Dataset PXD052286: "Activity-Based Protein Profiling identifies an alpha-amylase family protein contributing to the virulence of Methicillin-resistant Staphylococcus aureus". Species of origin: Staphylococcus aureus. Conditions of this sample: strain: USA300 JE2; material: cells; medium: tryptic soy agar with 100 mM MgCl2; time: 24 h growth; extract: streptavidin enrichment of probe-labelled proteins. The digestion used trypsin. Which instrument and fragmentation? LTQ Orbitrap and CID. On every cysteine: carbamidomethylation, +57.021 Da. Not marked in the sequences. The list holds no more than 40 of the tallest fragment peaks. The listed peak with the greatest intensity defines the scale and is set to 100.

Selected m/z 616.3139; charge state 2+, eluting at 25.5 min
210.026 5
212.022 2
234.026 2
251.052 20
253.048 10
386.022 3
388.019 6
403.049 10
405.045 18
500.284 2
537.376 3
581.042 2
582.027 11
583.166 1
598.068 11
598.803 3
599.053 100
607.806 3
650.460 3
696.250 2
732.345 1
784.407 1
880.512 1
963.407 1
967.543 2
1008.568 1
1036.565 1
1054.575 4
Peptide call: YGVQFHPEVR
Probability: 45%
Lower-ranked matches: other - 55%
Peak assignments:
| m/z | ion |
|---|---|
| 500.284 | y4 |
| 784.407 | y6 |
| 732.345 | b6 |
| 607.806 | precursor-NH3(2+) |